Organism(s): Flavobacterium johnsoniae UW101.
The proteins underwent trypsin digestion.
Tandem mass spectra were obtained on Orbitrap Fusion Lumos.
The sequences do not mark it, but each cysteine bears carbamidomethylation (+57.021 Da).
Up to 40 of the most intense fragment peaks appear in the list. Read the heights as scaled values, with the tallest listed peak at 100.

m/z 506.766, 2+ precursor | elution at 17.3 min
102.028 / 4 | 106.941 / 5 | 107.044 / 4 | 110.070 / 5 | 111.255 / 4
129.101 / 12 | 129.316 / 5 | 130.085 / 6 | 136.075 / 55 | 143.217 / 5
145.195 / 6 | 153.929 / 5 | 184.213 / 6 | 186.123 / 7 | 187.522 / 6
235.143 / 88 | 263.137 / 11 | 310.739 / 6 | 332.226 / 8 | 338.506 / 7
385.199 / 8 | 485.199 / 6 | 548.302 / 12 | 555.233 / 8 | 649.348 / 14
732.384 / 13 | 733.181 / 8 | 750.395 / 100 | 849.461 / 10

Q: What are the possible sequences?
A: YVTTTDGKK, confident

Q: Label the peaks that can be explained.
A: y3 (332.23); y5 (548.30); y6 (649.35); y7 (750.40); y8 (849.46); b2 (263.14); y1-18 (129.10); y1-17 (130.09); y7-18 (732.38); a2 (235.14); internal GK (186.12); imm(Y) (136.08)

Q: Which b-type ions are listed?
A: b2.

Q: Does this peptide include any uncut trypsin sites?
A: The missed-cleavage count is 1, with no cut after K8.

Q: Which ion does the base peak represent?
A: m/z: 750.395 | Ion: y7 | Description: the last 7 residues (TTTDGKK), charge 1+